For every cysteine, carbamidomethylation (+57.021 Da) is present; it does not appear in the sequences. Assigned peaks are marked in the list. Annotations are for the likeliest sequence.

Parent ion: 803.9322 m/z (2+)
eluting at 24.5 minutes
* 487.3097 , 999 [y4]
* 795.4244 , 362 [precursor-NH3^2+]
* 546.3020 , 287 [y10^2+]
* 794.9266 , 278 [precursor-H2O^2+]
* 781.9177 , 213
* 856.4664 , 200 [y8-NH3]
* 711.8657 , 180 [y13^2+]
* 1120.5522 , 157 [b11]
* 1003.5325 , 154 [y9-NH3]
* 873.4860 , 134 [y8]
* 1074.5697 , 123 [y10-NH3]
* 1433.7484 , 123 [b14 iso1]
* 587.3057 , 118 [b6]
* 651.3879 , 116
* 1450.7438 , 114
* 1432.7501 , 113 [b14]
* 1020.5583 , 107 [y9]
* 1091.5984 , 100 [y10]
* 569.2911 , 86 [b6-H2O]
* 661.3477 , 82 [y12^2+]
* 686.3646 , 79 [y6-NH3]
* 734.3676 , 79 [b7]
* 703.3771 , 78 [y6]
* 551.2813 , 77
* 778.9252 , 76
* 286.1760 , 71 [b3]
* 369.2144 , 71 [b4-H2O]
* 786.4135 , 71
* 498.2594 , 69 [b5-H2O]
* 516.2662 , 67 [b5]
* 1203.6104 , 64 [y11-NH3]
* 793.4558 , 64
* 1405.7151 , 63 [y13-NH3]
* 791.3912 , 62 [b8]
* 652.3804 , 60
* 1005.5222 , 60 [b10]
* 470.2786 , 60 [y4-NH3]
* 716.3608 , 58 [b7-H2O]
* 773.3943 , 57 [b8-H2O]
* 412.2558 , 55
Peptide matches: {"ALTTEAFGLTDVGRR": "confident"}
Mods: none | Monoisotopic mass: 1605.8475 Da | Mass error: +1.5 ppm | Bonds covered: 10 of 14 | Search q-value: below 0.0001 | Organism: Myxococcus xanthus | Precursor neutral mass: 1605.850 Da | Residues the ladder does not order: A1-L2, T4-E5, V12-R14

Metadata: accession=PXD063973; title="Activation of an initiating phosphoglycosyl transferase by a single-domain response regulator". This one is from Myxococcus xanthus DK 1622. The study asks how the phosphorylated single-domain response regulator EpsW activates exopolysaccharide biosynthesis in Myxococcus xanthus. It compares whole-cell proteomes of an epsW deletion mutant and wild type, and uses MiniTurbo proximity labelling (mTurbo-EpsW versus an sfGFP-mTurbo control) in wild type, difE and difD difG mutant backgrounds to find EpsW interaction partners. Protein cleavage by trypsin. The measurements used Orbitrap Exploris 480 as the mass spectrometer and HCD for fragmentation.